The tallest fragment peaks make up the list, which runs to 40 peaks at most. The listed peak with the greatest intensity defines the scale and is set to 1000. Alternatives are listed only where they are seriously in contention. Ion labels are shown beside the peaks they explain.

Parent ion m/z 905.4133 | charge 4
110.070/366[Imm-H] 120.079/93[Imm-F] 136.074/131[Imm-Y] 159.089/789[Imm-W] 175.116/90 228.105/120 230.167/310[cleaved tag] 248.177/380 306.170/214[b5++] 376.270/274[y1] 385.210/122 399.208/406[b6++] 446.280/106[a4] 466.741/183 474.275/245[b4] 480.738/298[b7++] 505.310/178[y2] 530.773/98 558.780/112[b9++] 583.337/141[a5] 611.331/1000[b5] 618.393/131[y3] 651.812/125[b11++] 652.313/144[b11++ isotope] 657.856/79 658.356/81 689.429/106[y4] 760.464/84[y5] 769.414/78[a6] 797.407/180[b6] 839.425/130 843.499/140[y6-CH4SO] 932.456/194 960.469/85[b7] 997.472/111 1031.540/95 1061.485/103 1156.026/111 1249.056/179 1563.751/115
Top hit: RAFVHWYVGEGMEEGEFSEAREDM[Oxidation]AALEK[TMT6plex], 45%; or RAFVHWYVGEGM[Oxidation]EEGEFSEAREDMAALEK[TMT6plex], 45%
Precursor neutral mass: 3617.624 Da

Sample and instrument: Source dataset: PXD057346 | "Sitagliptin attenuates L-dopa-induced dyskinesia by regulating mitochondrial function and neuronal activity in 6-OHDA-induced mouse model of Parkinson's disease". Sampled organism(s): Mus musculus. Conditions of this sample: run type: fraction series; material: striatum; mixed conditions: vehicle + L-dopa and sitagliptin + L-dopa; fraction: fraction 07. Digestion protease: trypsin. MS instrument: Orbitrap Exploris 240 | fragmentation: HCD.